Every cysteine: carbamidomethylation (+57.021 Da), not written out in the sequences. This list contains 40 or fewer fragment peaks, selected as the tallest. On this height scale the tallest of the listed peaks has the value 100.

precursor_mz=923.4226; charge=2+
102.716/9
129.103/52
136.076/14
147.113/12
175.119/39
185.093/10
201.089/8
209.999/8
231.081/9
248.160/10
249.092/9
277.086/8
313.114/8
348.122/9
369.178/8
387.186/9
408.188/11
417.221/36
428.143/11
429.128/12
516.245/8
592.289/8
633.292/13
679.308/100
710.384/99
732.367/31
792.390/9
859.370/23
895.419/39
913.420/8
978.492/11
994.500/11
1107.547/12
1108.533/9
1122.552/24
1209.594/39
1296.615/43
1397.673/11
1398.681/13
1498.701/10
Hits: {"AEM(ox)TTSSGAVYVTDNAGR": 0.99}
PTMs: oxidation on M3 | Molecular formula: C74H120N22O31S | Precursor error: +5.2 ppm | Explained intensity: 45% | Cleavages seen: 12 of 17
Peak assignments: 1296.615 y13+; 895.419 y8+; 175.119 y1+; 1209.594 y12+; 417.221 y4+; 732.367 y7+; 1122.552 y11+; 136.076 imm(Y); 1398.681 y14+ 13C; 633.292 y6+; 1397.673 y14+; 994.500 y9+; 1498.701 y15+; 249.092 int(M(ox)T); 348.122 b3+; 231.081 int(M(ox)T-H2O); 201.089 b2+; 277.086 int(EM(ox))

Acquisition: The sample derives from Phaeodactylum tricornutum. Experimental condition: strain: Pt1 CCMP2561; material: cells; time: 7 days. Peptides were produced with trypsin as the protease. Spectra were recorded on Q Exactive HF using HCD fragmentation.